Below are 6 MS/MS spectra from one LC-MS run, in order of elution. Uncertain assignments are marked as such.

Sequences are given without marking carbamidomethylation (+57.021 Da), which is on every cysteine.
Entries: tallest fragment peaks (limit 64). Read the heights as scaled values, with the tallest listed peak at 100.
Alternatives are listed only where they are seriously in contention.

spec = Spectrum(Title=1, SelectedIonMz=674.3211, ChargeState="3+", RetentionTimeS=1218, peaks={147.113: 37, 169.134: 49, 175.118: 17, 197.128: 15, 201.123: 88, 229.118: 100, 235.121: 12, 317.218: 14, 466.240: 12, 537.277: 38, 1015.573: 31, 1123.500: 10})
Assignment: VEEPVESKEDENVAYQR, 90%
Elemental formula: C85H133N23O34
Calculated mass: 2019.9385 Da
Share of listed intensity explained: 78%
Precursor neutral mass: 2019.941 Da
Order not shown by the fragments: V1-E2, E3-K8, E9-V13, Y15-Q16
Matched peaks:
175.12 → y1
466.24 → y3
537.28 → y4
1123.50 → y9
229.12 → b2
201.12 → a2
169.13 → internal-PV-CO
197.13 → internal-PV

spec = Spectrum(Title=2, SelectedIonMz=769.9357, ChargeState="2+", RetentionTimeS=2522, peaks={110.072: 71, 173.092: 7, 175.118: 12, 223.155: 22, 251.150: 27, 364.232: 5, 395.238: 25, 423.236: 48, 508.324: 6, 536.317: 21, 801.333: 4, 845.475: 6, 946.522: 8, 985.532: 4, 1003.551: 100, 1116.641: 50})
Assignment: TALHIGTGTGALAVTR, 90%
Elemental formula: C66H115N21O21
Calculated mass: 1537.8576 Da
Share of listed intensity explained: 99%
Precursor neutral mass: 1537.857 Da
Order not shown by the fragments: T1-A2, L3-H4, G8-T15
Matched peaks:
175.12 → y1
845.48 → y9
946.52 → y10
1003.55 → y11
1116.64 → y12
173.09 → b2
423.24 → b4
536.32 → b5
985.53 → y11-H2O
395.24 → a4
508.32 → a5
223.16 → internal-LH-CO
251.15 → internal-LH
364.23 → internal-LHI
110.07 → H immonium

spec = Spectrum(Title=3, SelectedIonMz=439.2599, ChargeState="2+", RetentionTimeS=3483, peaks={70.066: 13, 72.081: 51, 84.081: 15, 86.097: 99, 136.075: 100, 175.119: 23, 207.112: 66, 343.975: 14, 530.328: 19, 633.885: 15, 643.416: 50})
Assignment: AYLELIR, 80%; else AYIEILR, 15%
Precursor neutral mass: 876.505 Da
Matched peaks (top candidate):
175.12 → y1
530.33 → y4
643.42 → y5
207.11 → a2
86.10 → L/I immonium
136.08 → Y immonium

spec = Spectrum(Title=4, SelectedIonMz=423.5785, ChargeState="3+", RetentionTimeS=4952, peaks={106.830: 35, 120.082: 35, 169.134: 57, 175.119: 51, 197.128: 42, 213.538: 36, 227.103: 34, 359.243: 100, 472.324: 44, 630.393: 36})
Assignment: EAEPVISALLAR, 90%
Elemental formula: C56H97N15O18
Calculated mass: 1267.7136 Da
Share of listed intensity explained: 77%
Precursor neutral mass: 1267.714 Da
Order not shown by the fragments: E1-I6, S7-A8, L10-A11
Matched peaks:
175.12 → y1
359.24 → y3
472.32 → y4
630.39 → y6
169.13 → internal-PV-CO
197.13 → internal-PV
227.10 → internal-EP

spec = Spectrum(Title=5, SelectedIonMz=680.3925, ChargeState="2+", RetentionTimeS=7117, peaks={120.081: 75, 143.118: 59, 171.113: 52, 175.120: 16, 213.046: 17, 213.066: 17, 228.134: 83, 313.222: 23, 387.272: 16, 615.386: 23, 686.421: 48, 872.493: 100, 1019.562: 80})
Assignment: GLGLFWAVELVR, 99%
Elemental formula: C66H102N16O15
Calculated mass: 1358.7711 Da
Share of listed intensity explained: 91%
Precursor neutral mass: 1358.770 Da
Order not shown by the fragments: G1-L2, V8-E9, L10-V11
Matched peaks:
175.12 → y1
387.27 → y3
615.39 → y5
686.42 → y6
872.49 → y7
1019.56 → y8
171.11 → b2
228.13 → b3
143.12 → a2
120.08 → F immonium

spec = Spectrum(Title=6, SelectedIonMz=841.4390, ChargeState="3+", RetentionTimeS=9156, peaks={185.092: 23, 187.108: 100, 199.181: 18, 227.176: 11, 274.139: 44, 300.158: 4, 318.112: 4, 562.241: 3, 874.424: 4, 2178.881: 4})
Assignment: LIADMMQALNASGELVLDHLISPA, 60%
Precursor neutral mass: 2521.295 Da
Matched peaks:
187.11 → y2
274.14 → y3
227.18 → b2
874.42 → b8
199.18 → a2
185.09 → internal-SP
300.16 → internal-IAD
318.11 → internal-ADM

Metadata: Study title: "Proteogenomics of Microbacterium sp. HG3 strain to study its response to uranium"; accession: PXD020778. Sample origin: Microbacterium sp. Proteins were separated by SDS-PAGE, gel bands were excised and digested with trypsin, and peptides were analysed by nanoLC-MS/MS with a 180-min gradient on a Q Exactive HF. enzyme=trypsin. The experiment used Q Exactive HF as its mass spectrometer.